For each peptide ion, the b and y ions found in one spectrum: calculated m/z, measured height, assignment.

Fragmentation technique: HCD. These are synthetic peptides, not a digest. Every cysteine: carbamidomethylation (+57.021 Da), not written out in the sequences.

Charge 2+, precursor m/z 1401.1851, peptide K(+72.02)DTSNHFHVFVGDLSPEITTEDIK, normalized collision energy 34
1039.459,100(b8) 260.197,100(y2) 706.362,99(y6) 1045.541,96(y9) 1138.528,85(b9) 755.332,75(b6) 902.400,71(b7) 1556.713,60(b13) 605.314,58(y5) 1384.664,52(b11)
147.113,49(y1) 1285.596,44(b10) 819.446,39(y7) 375.224,31(y3)

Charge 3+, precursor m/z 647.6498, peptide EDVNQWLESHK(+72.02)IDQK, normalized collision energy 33
147.113,100(y1) 344.145,50(b3) 245.077,37(b2) 275.171,30(y2) 585.312,23(y9 2+) 390.198,14(y3) 1056.532,14(y8) 703.398,11(y5) 1169.616,11(y9) 799.402,11(y12 2+)
503.282,10(y4) 464.248,10(y7 2+)

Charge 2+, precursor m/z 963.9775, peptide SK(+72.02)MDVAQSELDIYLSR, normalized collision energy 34
1294.664,100(y11) 288.155,93(b2) 1095.568,56(y9) 651.382,47(y5) 1223.627,41(y10) 534.223,31(b4) 1508.759,30(y13) 538.298,28(y4) 1639.800,28(y14) 1393.732,25(y12)
879.493,19(y7) 419.196,19(b3) 1008.536,18(y8) 175.119,17(y1) 375.235,14(y3) 766.409,13(y6) 262.151,10(y2) 633.291,8(b5) 704.328,5(b6) 919.419,2(b8)
832.387,2(b7)

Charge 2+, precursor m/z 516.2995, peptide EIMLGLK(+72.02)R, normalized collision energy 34
545.341,100(y4) 789.465,65(y6) 658.425,54(y5) 243.134,25(b2) 175.119,20(y1) 488.319,9(y3) 375.235,8(y2) 374.174,5(b3) 329.716,4(y5 2+) 902.549,1(y7)

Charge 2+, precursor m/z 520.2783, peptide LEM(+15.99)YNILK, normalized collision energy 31
147.113,100(y1) 797.423,42(y6) 243.134,41(b2) 260.197,34(y2) 650.387,26(y5) 926.465,21(y7) 487.324,16(y4) 667.276,11(b5) 399.215,9(y6 2+) 244.166,7(y4 2+)
373.281,6(y3) 780.360,6(b6) 390.169,6(b3) 463.736,1(y7 2+)

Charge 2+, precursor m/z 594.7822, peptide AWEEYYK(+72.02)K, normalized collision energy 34
931.441,100(y6) 258.124,78(b2) 347.229,68(y2) 802.398,43(y5) 510.292,39(y3) 673.356,39(y4) 147.113,13(y1) 387.166,5(b3) 521.729,5(b7 2+) 516.209,3(b4)
1117.520,2(y7) 337.181,2(y4 2+) 559.264,2(y7 2+)

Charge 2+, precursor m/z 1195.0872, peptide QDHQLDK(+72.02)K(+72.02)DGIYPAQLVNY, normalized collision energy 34
737.321,100(b6) 1422.686,70(b11) 1137.553,67(b8) 937.437,63(b7)